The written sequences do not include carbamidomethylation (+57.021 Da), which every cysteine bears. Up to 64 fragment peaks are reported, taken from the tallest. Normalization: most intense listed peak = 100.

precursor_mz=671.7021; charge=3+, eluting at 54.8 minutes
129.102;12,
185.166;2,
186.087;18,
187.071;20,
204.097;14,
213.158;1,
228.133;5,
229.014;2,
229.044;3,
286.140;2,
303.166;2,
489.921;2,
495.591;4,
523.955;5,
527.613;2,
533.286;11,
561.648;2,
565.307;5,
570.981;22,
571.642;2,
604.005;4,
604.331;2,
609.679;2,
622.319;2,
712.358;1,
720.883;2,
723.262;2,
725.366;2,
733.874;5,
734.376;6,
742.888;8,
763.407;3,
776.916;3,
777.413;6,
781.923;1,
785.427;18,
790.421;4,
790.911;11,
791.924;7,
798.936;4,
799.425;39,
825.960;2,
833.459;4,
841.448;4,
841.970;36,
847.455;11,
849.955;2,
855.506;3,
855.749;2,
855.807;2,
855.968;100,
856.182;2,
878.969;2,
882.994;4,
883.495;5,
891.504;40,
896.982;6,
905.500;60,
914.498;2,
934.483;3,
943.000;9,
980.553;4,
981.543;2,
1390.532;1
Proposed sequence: KGAPERILDRCSTILVQG 90%
Modified residues: only the fixed ones
Formula: C85H149N27O27S
Precursor error: +0.4 ppm
Intensity explained: 58%
Bond coverage: 8 of 17
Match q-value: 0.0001
Order not fixed by the main ion series: P4-D9, R10-T13, Q17-G18
Fragment annotation: {"y2": 204.097, "y3": 303.166, "y15(2+)": 878.969, "y16(2+)": 914.498, "y17(2+)": 943.000, "b9": 980.553, "b13(2+)": 742.888, "b14(2+)": 799.425, "b15(2+)": 855.968, "b16(2+)": 905.500, "y2-H2O": 186.087, "y2-NH3": 187.071, "y3-NH3": 286.140, "y17-NH3(2+)": 934.483, "b13-H2O(2+)": 733.874, "b13-NH3(2+)": 734.376, "b14-H2O(2+)": 790.421, "b14-NH3(2+)": 790.911, "b15-NH3(2+)": 847.455, "b16-NH3(2+)": 896.982, "int. LV-CO": 185.166, "int. LV": 213.158, "int. VQ": 228.133}

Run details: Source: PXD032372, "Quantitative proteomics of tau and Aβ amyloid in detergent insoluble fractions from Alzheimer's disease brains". The sample was taken from Homo sapiens. Sample details: material: frontal cortex; clinical group: Alzheimer's disease. The enzyme used for digestion was Lys-N. Instrument: Orbitrap Eclipse (fragmentation by HCD).